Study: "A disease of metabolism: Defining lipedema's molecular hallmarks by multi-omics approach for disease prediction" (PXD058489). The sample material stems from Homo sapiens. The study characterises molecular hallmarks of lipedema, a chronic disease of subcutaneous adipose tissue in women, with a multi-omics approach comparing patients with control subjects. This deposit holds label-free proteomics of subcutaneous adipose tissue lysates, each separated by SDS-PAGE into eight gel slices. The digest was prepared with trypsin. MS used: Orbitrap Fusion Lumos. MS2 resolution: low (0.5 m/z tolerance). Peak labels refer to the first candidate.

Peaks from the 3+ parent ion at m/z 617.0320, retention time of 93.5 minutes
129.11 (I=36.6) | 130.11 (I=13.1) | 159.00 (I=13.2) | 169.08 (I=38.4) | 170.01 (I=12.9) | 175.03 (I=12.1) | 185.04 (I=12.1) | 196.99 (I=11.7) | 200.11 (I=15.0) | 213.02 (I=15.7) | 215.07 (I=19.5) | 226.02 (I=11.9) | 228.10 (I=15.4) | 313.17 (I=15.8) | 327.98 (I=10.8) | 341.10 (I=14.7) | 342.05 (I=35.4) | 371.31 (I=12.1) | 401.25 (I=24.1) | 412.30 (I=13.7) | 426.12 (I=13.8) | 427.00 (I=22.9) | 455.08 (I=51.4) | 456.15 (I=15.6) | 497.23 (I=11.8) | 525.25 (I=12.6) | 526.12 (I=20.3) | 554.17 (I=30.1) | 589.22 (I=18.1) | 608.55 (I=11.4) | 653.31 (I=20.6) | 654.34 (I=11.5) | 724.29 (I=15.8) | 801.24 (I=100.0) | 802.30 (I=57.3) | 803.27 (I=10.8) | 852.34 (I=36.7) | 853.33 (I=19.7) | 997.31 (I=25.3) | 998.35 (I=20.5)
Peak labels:
y5	589.22
y7	801.24
y7²⁺	401.25
y9	997.31
b2	228.10
b3	341.10
b5	525.25
b6	653.31
b7	724.29
b8	852.34
b8²⁺	427.00
y10-H2O²⁺	554.17
a2	200.11
a3	313.17
a5	497.23
b6 isotope	654.34
y7 isotope	802.30
b8 isotope	853.33
y9 isotope	998.35
Top candidate: VKLALQAQPVPDELVTK
Match confidence: high, 99%
Competing matches: none
Modifications: none
Chemical formula: C84H145N21O25
Precursor error: +1.1 ppm
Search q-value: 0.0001
Protein match: Ankyrin-1 (ANK1, P16157)
Position in protein: 1104-1120
Taxon: Homo sapiens
Residues the ladder does not order: V1-K2, A4-L5, P9-V10, P11-D12, E13-K17